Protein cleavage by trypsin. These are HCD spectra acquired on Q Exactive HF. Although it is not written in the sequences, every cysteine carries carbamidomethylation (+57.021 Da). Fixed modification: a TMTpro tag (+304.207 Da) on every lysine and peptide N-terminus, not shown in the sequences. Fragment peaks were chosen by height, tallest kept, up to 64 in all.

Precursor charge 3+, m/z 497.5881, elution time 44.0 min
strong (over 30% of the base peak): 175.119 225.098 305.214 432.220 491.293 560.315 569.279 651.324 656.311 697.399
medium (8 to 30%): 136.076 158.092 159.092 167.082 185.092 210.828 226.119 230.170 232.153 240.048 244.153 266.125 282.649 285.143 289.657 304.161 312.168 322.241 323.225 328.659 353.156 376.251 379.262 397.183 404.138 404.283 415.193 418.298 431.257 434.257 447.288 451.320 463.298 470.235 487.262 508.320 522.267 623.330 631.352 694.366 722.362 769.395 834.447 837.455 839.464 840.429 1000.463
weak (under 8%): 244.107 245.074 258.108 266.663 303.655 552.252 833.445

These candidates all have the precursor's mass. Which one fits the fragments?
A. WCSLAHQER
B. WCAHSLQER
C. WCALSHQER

C
Series b and y, matched ions: 9 for A, 9 for B and 13 for C.

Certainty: secure
Labelled peaks:
175.119,y1
656.311,y5
651.324,b2
491.293,b1
225.098,int SH
305.214,cleaved tag
432.220,y3
569.279,y4
722.362,b3
159.092,Imm-W
769.395,y6
158.092,y1-NH3
463.298,a1
285.143,y4^2+
623.330,a2
1000.463,y8
304.161,y2
266.125,int HQ
353.156,int SHQ
694.366,a3
840.429,y7
415.193,y3-NH3
328.659,y5^2+
552.252,y4-NH3
258.108,int QE